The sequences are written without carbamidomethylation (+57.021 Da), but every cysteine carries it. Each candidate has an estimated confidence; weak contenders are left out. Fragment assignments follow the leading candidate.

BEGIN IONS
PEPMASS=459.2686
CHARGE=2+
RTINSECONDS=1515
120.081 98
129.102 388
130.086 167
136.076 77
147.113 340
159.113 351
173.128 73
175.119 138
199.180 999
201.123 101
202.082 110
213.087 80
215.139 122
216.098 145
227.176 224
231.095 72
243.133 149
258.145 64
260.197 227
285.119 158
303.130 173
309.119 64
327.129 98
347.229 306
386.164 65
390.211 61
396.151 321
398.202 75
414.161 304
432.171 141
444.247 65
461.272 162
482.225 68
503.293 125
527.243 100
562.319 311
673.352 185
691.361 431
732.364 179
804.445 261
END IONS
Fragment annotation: [(147.113, "y1"), (260.197, "y2"), (347.229, "y3"), (461.272, "y4"), (562.319, "y5"), (691.361, "y6"), (804.445, "y7"), (227.176, "b2"), (129.102, "y1-H2O"), (130.086, "y1-NH3"), (444.247, "y4-NH3"), (673.352, "y6-H2O"), (199.180, "a2"), (173.128, "internal SL-CO"), (201.123, "internal SL"), (202.082, "internal NS"), (215.139, "internal LE-CO"), (216.098, "internal TN"), (243.133, "internal LE"), (285.119, "internal TNS-H2O"), (303.130, "internal TNS"), (432.171, "internal ETNS")]
Shortlist:
* ILETNSLK, 99%
Formula: C40H72N10O14
Matched intensity: 69%
Bonds covered: 7 of 7

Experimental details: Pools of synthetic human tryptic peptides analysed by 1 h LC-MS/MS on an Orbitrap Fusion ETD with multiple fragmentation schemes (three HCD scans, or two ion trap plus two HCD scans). The sample: run type: standard. The experiment used HCD for fragmentation. Sample: chemically synthesised peptides.